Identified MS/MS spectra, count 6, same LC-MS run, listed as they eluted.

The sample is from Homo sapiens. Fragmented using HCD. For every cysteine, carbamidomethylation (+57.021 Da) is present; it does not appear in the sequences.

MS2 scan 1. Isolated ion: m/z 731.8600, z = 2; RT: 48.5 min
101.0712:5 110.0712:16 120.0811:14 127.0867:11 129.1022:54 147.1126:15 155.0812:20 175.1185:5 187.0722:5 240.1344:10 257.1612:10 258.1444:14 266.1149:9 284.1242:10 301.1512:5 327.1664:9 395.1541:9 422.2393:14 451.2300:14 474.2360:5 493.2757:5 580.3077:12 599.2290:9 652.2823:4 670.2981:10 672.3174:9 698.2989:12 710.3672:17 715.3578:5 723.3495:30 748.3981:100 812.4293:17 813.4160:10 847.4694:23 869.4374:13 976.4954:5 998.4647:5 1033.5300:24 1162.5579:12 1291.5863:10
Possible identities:
- (carb)-KEEGEVPASAFQK	confident
Source protein: Caveolae-associated protein 3 (CAVIN3, Q969G5)
Fragment assignments: 101.0712 -> imm Q; 120.0811 -> imm F; 129.1022 -> y1-H2O+; 147.1126 -> y1+; 187.0722 -> internal EG; 257.1612 -> y2-H2O+; 258.1444 -> y2-NH3+; 284.1242 -> b2-NH3+; 301.1512 -> b2+; 327.1664 -> internal PASA; 422.2393 -> y3+; 474.2360 -> internal PASAF; 493.2757 -> y4+; 580.3077 -> y5+; 599.2290 -> b5-NH3+; 698.2989 -> b6-NH3+; 723.3495 -> precursor-NH3++; 748.3981 -> y7+; 847.4694 -> y8+; 1033.5300 -> y10+

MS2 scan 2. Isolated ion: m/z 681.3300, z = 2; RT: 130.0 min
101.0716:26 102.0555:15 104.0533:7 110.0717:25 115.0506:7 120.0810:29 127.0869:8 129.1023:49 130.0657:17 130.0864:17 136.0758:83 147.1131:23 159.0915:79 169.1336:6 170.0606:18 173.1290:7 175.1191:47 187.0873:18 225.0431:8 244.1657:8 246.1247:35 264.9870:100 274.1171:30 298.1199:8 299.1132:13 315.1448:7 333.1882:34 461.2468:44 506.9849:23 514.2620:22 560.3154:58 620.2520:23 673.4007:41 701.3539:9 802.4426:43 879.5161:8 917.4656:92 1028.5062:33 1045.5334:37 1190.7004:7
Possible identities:
- (carb)-SWQDEIVQGTR	probable
Source protein: Synemin (SYNM, O15061)
Fragment assignments: 101.0716 -> imm Q; 102.0555 -> imm E; 159.0915 -> imm W; 175.1191 -> y1+; 299.1132 -> b2-H2O+; 315.1448 -> internal WQ; 333.1882 -> y3+; 461.2468 -> y4+; 514.2620 -> y9-H2O++; 560.3154 -> y5+; 673.4007 -> y6+; 802.4426 -> y7+; 917.4656 -> y8+; 1028.5062 -> y9-NH3+; 1045.5334 -> y9+

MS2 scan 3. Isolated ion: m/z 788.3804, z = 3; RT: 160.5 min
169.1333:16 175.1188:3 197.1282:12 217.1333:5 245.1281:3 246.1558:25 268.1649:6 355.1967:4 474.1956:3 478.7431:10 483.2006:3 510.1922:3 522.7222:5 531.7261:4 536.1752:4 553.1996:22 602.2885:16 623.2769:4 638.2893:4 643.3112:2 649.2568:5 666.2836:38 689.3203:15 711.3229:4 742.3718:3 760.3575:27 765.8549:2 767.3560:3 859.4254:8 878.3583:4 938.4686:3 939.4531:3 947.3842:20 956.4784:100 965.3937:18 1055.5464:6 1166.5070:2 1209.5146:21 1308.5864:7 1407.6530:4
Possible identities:
- (carb)-NEEHIPDSPFVVPVASPSGDAR	confident
Source protein: Filamin-A (FLNA, P21333)
Fragment assignments: 169.1333 -> internal VP-CO; 175.1188 -> y1+; 197.1282 -> internal VP; 217.1333 -> internal PF-CO; 245.1281 -> internal PF; 246.1558 -> y2+; 268.1649 -> internal PVA; 355.1967 -> internal PVAS; 474.1956 -> b8-H2O++; 478.7431 -> y10++; 483.2006 -> b8++; 522.7222 -> b9-H2O++; 531.7261 -> b9++; 536.1752 -> b4-NH3+; 553.1996 -> b4+; 602.2885 -> y6+; 638.2893 -> a5+; 643.3112 -> internal PDSPFV; 649.2568 -> b5-NH3+; 666.2836 -> b5+; 689.3203 -> y7+; 760.3575 -> y8+; 859.4254 -> y9+; 878.3583 -> b7+; 938.4686 -> y10-H2O+; 939.4531 -> y10-NH3+; 947.3842 -> b8-H2O+; 956.4784 -> y10+; 965.3937 -> b8+; 1055.5464 -> y11+; 1209.5146 -> b10+; 1308.5864 -> b11+; 1407.6530 -> b12+

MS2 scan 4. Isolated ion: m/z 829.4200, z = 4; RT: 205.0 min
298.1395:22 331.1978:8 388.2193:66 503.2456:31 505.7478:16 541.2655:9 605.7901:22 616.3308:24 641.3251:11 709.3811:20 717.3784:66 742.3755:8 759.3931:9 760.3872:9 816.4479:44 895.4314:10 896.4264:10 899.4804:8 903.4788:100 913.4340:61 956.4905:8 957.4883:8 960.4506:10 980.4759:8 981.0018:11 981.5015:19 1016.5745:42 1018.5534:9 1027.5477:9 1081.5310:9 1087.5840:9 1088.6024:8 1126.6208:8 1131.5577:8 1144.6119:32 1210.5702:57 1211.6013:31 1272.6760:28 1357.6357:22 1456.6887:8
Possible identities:
- GAGLEGGVTGNPAEFVVNTSNAGAGALSVTIDGPSK	confident
Source protein: Filamin-A (FLNA, P21333)
Fragment assignments: 298.1395 -> internal PAE; 331.1978 -> y3+; 388.2193 -> y4+; 503.2456 -> y5+; 616.3308 -> y6+; 641.3251 -> b8+; 717.3784 -> y7+; 742.3755 -> b9+; 816.4479 -> y8+; 895.4314 -> b11-H2O+; 903.4788 -> y9+; 913.4340 -> b11+; 1016.5745 -> y10+; 1081.5310 -> b13+; 1126.6208 -> y12-H2O+; 1144.6119 -> y12+; 1210.5702 -> b14+; 1272.6760 -> y14+; 1357.6357 -> b15+; 1456.6887 -> b16+

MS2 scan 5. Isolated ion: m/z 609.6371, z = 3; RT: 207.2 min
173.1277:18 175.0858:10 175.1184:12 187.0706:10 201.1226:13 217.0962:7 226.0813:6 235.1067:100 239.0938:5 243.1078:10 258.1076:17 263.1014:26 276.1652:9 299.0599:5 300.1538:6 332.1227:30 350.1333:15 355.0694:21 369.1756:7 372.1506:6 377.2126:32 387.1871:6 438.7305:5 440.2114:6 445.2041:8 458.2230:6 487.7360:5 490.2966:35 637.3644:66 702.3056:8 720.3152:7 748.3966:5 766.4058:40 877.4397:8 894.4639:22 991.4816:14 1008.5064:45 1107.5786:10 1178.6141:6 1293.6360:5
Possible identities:
- DFSLADAVNQEFLTTR	confident
Source protein: Desmin (DES, P17661)
Fragment assignments: 173.1277 -> internal SL-CO; 175.1184 -> y1+; 187.0706 -> internal AD; 201.1226 -> internal SL; 235.1067 -> a2+; 243.1078 -> internal NQ; 258.1076 -> internal QE; 263.1014 -> b2+; 276.1652 -> y2+; 300.1538 -> internal LAD; 332.1227 -> b3-H2O+; 350.1333 -> b3+; 372.1506 -> internal NQE; 377.2126 -> y3+; 387.1871 -> internal SLAD; 438.7305 -> y7-H2O++; 445.2041 -> b4-H2O+; 490.2966 -> y4+; 637.3644 -> y5+; 702.3056 -> b7-H2O+; 720.3152 -> b7+; 748.3966 -> y6-H2O+; 766.4058 -> y6+; 877.4397 -> y7-NH3+; 894.4639 -> y7+; 991.4816 -> y8-NH3+; 1008.5064 -> y8+; 1107.5786 -> y9+; 1178.6141 -> y10+; 1293.6360 -> y11+

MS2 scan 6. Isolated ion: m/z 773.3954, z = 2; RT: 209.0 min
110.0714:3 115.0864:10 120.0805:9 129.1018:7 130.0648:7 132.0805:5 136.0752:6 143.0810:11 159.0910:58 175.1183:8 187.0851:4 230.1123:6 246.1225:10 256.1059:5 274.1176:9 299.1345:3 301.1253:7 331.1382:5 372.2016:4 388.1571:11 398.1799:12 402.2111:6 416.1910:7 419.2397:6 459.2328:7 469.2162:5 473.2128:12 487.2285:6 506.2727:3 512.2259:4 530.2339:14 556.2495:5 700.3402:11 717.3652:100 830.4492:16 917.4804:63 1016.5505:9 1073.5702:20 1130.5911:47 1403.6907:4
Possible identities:
- (carb)-VSWGGVSIPNSPFR	confident
Source protein: Filamin-A (FLNA, P21333)
Fragment assignments: 115.0864 -> a1+; 120.0805 -> imm F; 143.0810 -> b1+; 159.0910 -> imm W; 175.1183 -> y1+; 230.1123 -> b2+; 246.1225 -> internal SW-CO; 256.1059 -> internal SW-H2O; 274.1176 -> internal SW; 299.1345 -> internal PNS; 331.1382 -> internal SWG; 388.1571 -> internal SWGG; 398.1799 -> b3-H2O+; 402.2111 -> y3-NH3+; 416.1910 -> b3+; 419.2397 -> y3+; 473.2128 -> b4+; 506.2727 -> y4+; 512.2259 -> b5-H2O+; 530.2339 -> b5+; 700.3402 -> y6-NH3+; 717.3652 -> y6+; 830.4492 -> y7+; 917.4804 -> y8+; 1016.5505 -> y9+; 1073.5702 -> y10+; 1130.5911 -> y11+; 1403.6907 -> y13+